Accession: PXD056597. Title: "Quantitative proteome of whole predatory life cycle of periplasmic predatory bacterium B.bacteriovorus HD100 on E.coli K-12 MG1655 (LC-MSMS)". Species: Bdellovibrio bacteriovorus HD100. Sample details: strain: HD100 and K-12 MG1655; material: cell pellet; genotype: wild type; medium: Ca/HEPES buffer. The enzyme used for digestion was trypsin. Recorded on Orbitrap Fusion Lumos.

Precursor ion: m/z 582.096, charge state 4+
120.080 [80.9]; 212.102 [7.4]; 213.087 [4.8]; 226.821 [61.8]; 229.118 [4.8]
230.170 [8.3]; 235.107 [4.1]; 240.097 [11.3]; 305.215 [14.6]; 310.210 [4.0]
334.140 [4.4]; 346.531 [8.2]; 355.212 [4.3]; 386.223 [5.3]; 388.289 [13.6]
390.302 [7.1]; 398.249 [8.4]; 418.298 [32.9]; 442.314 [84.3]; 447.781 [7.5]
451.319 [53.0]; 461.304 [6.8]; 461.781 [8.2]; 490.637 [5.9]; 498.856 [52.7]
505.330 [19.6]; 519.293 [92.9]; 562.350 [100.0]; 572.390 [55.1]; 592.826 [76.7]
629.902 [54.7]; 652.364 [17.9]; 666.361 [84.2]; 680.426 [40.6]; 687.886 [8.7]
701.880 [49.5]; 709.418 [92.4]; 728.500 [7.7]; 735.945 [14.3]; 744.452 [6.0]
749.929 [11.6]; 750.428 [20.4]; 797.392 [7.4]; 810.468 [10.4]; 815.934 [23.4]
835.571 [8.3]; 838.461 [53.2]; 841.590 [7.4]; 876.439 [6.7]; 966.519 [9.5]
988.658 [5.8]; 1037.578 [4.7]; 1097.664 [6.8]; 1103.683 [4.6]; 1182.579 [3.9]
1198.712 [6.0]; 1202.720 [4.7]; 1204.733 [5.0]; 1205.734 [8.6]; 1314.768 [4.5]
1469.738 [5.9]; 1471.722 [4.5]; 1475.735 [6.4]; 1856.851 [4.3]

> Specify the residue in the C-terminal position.
Lysine, written K.

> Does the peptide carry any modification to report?
The answer is yes: a TMTpro tag on the N-terminus, a TMTpro tag on K11 and a TMTpro tag on K12.

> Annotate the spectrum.
y1: 451.319
y2^2+: 442.314
y3^2+: 498.856
y4^2+: 572.390
y5^2+: 629.902
y6^2+: 680.426
y7^2+: 744.452
b1: 418.298
b2: 505.330
b3: 562.350
b4: 709.418
b5: 838.461
b6: 966.519
y7-17^2+: 735.945
a1: 390.302
a5: 810.468
internal GFE: 334.140
imm. F: 120.080
cleaved tag: 305.215

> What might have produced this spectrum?
[TMTpro]-ISGFEQTDFLK[TMTpro]K[TMTpro]
Confidence: very high, 99%

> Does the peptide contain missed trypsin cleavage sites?
1, after K11.